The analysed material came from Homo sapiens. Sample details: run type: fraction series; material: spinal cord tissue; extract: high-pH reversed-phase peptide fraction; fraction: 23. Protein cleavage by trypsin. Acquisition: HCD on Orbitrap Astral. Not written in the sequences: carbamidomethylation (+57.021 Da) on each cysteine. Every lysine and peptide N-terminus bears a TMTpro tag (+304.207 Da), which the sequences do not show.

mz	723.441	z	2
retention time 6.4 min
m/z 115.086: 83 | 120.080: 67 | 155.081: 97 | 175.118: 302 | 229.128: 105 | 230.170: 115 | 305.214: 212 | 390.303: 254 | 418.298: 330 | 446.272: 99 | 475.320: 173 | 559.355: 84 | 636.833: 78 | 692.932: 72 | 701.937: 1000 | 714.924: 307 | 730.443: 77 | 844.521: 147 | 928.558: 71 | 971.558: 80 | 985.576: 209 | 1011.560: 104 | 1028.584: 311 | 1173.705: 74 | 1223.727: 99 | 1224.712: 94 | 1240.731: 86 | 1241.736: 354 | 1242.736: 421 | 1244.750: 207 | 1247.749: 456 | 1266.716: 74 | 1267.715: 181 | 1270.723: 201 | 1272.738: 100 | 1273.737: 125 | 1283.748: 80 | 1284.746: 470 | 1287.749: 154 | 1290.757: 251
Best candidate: LGPGTR[+0.9840]LSLAR, probability 90%
Mods: citrullination on R6
Molecular formula: C57[13C]7H113N17[15N]2O18
Theoretical neutral mass: 1444.8687 Da
Matched intensity: 31%
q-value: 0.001
Protein: Glial fibrillary acidic protein (GFAP, P14136)
Residues: 31-41
Measured neutral mass: 1444.867 Da
Order taken from the database: P3-T5, S8-A10
Explained peaks: 175.12 y1, 229.13 y2-17, 305.21 whole tag, 390.30 a1, 418.30 b1, 446.27 y4, 475.32 b2, 559.36 y5, 714.92 p-17^2+, 730.44 b5, 971.56 y9, 1011.56 y10-17, 1028.58 y10